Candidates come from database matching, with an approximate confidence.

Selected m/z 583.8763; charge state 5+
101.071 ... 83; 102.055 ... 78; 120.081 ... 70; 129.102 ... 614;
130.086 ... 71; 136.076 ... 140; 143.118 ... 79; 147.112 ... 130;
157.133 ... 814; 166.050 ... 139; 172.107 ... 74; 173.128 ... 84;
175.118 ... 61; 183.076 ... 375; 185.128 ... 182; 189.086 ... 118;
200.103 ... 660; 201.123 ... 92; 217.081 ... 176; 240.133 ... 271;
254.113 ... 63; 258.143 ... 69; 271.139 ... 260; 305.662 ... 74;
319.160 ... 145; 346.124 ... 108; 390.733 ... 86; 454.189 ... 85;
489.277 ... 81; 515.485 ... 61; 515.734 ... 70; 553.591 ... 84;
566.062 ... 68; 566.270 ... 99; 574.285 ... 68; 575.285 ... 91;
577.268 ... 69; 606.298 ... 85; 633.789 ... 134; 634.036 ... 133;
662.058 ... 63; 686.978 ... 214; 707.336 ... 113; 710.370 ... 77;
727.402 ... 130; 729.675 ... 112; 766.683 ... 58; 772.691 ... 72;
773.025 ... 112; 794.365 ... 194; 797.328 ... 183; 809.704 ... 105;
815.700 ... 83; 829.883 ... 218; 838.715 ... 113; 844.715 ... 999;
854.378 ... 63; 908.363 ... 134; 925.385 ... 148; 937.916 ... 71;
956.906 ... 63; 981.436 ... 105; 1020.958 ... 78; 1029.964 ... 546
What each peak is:
| m/z | ion |
|---|---|
| 147.112 | y1 +K |
| 319.160 | y3 +GD |
| 305.662 | y5^2+ +YK |
| 794.365 | y13^2+ |
| 829.883 | y14^2+ +A |
| 553.591 | y14^3+ |
| 937.916 | y16^2+ +SE |
| 981.436 | y17^2+ +S |
| 1029.964 | y18^2+ +P |
| 686.978 | y18^3+ |
| 729.675 | y19^3+ +K |
| 772.691 | y20^3+ +E |
| 815.700 | y21^3+ +E |
| 844.715 | y22^3+ +S |
| 200.103 | b2 +AQ |
| 271.139 | b3 +A |
| 129.102 | y1-H2O |
| 130.086 | y1-NH3 |
| 1020.958 | y18-H2O^2+ |
| 183.076 | b2-NH3 |
| 254.113 | b3-NH3 |
| 172.107 | a2 |
| 157.133 | internal-AI-CO |
| 173.128 | internal-IS-CO |
| 185.128 | internal-AI |
| 189.086 | internal-SE-CO |
| 201.123 | internal-IS |
| 217.081 | internal-SE |
| 240.133 | internal-EK-H2O |
| 258.143 | internal-EK |
| 346.124 | internal-SEE |
| 101.071 | Imm-Q |
| 102.055 | Imm-E |
| 136.076 | Imm-Y |
| 773.025 | y20^3+ 13C |
Top candidate: AQAISEEKPSSEAGVDREYEEYKGDK
Chance of being right: 0.99
Modified residues: none
Molecular formula: C123H191N33O49
Calculated monoisotopic mass: 2914.3468 Da
Precursor error: -0.6 ppm
Matched intensity: 73%
Bond coverage: 14 of 25
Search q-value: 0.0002
Stretches of unproven order: A1-Q2, S11-E12, G14-E21, Y22-K23, G24-D25

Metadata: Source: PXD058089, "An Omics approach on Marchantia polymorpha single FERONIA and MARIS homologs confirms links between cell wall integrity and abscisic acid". Species sampled: Marchantia polymorpha. Sample details: run type: fraction series; material: thallus with rhizoids; pooled conditions: Tak-1, Tak-2, Mpfer-1, Mpmri-1; extract: strong cation exchange fractionation; fraction: SCX fraction 7. Enzymatic digestion was performed using trypsin. Acquisition: HCD on Q Exactive Plus.